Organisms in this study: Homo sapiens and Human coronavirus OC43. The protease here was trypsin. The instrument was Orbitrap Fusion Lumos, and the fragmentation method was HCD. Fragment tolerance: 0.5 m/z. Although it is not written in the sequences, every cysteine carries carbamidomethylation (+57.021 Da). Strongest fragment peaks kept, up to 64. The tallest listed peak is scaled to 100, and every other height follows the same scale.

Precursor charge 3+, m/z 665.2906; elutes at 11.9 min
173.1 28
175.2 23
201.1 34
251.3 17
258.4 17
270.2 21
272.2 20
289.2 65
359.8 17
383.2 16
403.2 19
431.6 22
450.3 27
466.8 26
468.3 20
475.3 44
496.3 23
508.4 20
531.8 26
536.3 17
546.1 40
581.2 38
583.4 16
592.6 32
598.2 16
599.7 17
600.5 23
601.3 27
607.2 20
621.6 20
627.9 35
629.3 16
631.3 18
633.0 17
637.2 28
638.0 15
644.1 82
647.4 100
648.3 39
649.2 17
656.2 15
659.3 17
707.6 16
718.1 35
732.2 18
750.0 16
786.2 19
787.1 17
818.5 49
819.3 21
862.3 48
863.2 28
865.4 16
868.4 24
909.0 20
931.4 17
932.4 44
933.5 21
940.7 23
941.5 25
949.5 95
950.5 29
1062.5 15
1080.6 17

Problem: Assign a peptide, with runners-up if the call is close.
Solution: LSSAHSM[+15.9949]SDLSGSHMSSEK 0.99

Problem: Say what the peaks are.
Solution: 173.1 [a2] | 201.1 [b2] | 270.2 [b3-H2O] | 359.8 [y6²⁺] | 403.2 [y7²⁺] | 450.3 [y4] | 468.3 [a5] | 475.3 [y9²⁺] | 496.3 [b5] | 531.8 [y10²⁺] | 546.1 [y15³⁺] | 581.2 [y5] | 583.4 [b6] | 627.9 [y18³⁺] | 633.0 [y12²⁺] | 659.3 [p-H2O³⁺] | 707.6 [b14²⁺] | 718.1 [y6] | 750.0 [y14²⁺] | 818.5 [y15²⁺] | 862.3 [y8] | 863.2 [y8 iso1] | 932.4 [b9] | 933.5 [b9 iso1] | 949.5 [y9] | 950.5 [y9 iso1] | 1062.5 [y10]

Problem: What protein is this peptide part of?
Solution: Rab11 family-interacting protein 2 (RAB11FIP2, Q7L804, Homo sapiens), residues 222 to 240.

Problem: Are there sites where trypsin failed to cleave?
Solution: No.